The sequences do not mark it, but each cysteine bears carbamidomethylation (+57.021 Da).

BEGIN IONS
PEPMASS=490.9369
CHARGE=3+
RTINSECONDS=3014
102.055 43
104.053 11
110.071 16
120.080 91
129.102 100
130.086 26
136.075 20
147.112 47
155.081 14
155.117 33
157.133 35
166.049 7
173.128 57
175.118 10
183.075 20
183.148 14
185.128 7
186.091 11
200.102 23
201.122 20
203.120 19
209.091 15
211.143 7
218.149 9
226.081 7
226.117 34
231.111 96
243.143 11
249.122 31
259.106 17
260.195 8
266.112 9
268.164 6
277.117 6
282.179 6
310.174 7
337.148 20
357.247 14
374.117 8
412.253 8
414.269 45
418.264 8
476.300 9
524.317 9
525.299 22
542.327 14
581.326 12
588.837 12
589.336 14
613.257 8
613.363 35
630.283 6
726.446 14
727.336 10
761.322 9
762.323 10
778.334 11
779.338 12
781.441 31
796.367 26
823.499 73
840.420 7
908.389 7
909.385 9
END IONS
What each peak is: y1 at 147.112, y2 at 260.195, y3 at 357.247, y4 at 414.269, y5 at 542.327, y6 at 613.363, y7 at 726.446, y8 at 823.499, y8^2 at 412.253, y9^2 at 476.300, b2 at 277.117, y1-H2O at 129.102, y1-NH3 at 130.086, y5-NH3 at 525.299, y11-H2O^2 at 588.837, b2-H2O at 259.106, b5-H2O at 630.283, b6-H2O at 727.336, b7-H2O at 840.420, a1 at 102.055, a2 at 249.122, int GP at 155.081, int LA-CO at 157.133, int PL-CO at 183.148, int LA at 185.128, int AQ at 200.102, int PL at 211.143, int NK at 243.143, int GPL at 268.164, int PLA at 282.179, immonium F at 120.080, y11-H2O^2 M+1 at 589.336
Candidates, best first:
1. EFENKPLAQGPLK (very strong, 99%)
Molecular formula: C67H107N17O20; Error: +0.7 ppm; Explained intensity: 57%; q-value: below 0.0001; Protein: 5'-nucleotidase, cytosolic IB b (LOC115574610, A0A671Y2P5); Taxon: Sparus aurata; Precursor neutral mass: 1469.789 Da

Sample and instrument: The sample originates from Sparus aurata. Digested with trypsin. The data come from Q Exactive.